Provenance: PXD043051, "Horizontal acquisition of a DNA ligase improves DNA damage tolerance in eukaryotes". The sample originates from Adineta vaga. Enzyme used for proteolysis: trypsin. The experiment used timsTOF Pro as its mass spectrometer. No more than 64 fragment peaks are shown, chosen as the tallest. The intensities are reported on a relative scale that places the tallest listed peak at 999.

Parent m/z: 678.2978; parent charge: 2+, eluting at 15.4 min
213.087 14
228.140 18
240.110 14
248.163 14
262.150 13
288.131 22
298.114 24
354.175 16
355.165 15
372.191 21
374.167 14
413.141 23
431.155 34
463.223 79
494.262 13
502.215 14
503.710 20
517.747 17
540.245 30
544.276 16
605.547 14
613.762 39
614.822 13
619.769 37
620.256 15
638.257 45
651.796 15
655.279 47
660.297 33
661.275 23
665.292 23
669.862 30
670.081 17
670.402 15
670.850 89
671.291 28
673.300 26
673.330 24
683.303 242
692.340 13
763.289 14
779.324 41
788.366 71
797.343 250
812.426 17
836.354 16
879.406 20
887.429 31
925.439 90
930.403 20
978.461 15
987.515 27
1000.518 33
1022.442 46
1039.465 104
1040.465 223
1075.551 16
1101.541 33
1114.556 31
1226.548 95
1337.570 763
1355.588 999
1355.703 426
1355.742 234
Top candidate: EWDKNYEESR
Estimated confidence: almost certain
Could also be: nothing close
PTMs: none | Cleavages seen: 7 of 9 | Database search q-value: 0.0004
Peak identities:
y2	262.150
y5	683.303
y6	797.343
y7	925.439
y7^2	463.223
y8	1040.465
y9	1226.548
b3	431.155
b5	673.300
b6	836.354
y3-17	374.167
y5-18	665.292
y6-18	779.324
y8-18	1022.442
b2-18	298.114
b3-18	413.141
b5-18	655.279
a2	288.131
precursor	1355.588